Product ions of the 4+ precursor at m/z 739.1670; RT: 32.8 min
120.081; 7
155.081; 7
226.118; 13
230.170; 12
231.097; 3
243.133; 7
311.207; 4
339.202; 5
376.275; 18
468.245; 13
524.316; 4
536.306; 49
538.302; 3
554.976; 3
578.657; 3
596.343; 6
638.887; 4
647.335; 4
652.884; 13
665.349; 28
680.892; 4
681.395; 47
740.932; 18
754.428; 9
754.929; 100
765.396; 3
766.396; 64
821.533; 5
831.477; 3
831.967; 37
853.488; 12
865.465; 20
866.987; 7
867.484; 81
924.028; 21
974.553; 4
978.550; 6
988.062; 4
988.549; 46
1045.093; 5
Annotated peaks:
- 376.275: y1+
- 536.306: y2+
- 665.349: y3+
- 766.396: y4+
- 865.465: y5+
- 978.550: y6+
- 821.533: b3+
- 524.316: b5++
- 596.343: b7++
- 652.884: b8++
- 681.395: b9++
- 754.929: b10++
- 831.967: b12++
- 867.484: b13++
- 924.028: b14++
- 988.549: b15++
- 1045.093: b16++
- 647.335: y3-H2O+
- 155.081: internal PG
- 226.118: internal PGA
- 231.097: internal TE
- 243.133: internal LE
- 339.202: internal PGAL
- 468.245: internal PGALE
- 120.081: imm(F)
- 230.170: cleaved tag
Putative peptide: [TMT6plex]-YAK[TMT6plex]PESGIGFPGALELVTEC[Carbamidomethyl]K[TMT6plex] (confidence 90%)
Mods: a TMT 6/10/11-plex tag on the N-terminus, a TMT 6/10/11-plex tag on K3, carbamidomethylation on C20 and a TMT 6/10/11-plex tag on K21
Calculated monoisotopic mass: 2952.6239 Da
Bonds covered: 15 of 20
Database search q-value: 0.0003
Residues the ladder does not order: Y1-K3, P4-E5, S6-G7, P11-G12

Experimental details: Taxonomy: Arabidopsis thaliana. The sample: material: seedling. Enzymatic digestion was performed using trypsin. Which instrument and fragmentation? Q Exactive and HCD.